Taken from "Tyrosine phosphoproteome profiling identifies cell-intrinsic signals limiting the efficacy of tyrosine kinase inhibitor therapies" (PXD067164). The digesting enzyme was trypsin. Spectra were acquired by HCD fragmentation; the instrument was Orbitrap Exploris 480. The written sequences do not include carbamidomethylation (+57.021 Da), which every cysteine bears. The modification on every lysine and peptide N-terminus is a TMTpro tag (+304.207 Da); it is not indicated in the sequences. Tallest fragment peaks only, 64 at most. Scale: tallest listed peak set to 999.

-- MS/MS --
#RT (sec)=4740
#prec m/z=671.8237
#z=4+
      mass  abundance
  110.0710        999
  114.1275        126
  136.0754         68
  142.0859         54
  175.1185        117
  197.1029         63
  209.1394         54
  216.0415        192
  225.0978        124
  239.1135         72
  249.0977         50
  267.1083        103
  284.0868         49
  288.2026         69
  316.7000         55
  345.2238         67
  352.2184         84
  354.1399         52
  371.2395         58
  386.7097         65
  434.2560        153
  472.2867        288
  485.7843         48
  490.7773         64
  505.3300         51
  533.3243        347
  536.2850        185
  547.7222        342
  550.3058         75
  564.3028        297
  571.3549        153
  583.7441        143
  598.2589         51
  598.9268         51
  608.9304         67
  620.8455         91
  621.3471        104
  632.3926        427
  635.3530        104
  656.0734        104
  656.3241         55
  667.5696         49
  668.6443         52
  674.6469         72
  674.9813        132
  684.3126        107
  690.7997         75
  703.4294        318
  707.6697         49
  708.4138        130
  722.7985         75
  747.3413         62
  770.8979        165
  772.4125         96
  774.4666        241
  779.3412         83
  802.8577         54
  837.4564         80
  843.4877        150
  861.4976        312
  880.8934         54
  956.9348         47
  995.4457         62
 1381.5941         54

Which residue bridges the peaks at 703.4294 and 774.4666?
Spacing 71.0372 -> alanine (A), residue mass 71.0371.

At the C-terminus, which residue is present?
R, that is, arginine.

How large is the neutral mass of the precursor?
2683.266 Da, calculated as (m/z − 1.00728) × 4.

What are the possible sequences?
EVVAASHELGQDY[Phospho]EHVTM[Oxidation]LR
Match probability: 0.99
Lower-ranked matches: none found

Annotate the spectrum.
175.1185 [y1], 288.2026 [y2], 536.2850 [y4], 635.3530 [y5], 772.4125 [y6], 386.7097 [y6^2], 722.7985 [y11^2], 779.3412 [y12^2], 434.2560 [b1], 533.3243 [b2], 632.3926 [b3], 703.4294 [b4], 774.4666 [b5], 861.4976 [b6], 564.3028 [b8^2], 620.8455 [b9^2], 770.8979 [b12^2], 956.9348 [b14^2], 371.2395 [y3-64], 472.2867 [y4-64], 571.3549 [y5-64], 708.4138 [y6-64], 837.4564 [y7-64], 690.7997 [y11-64^2], 747.3413 [y12-64^2], 843.4877 [b6-18], 490.7773 [b7-18^2], 505.3300 [a2], 667.5696 [precursor-17^4], 197.1029 [int. SH-28], 225.0978 [int. SH], 239.1135 [int. HE-28], 249.0977 [int. HE-18], 267.1083 [int. HE], 354.1399 [int. SHE], 110.0710 [H immonium], 136.0754 [Y immonium], 216.0415 [Y(ph) immonium], 621.3471 [b9^2 13C]

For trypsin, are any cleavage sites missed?
No missed sites.

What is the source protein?
Spectrin beta chain, non-erythrocytic 2 (SPTBN2, O15020), residues 1714 to 1733.

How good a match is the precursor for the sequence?
The deviation from the calculated m/z of 671.8232 is +0.7 ppm.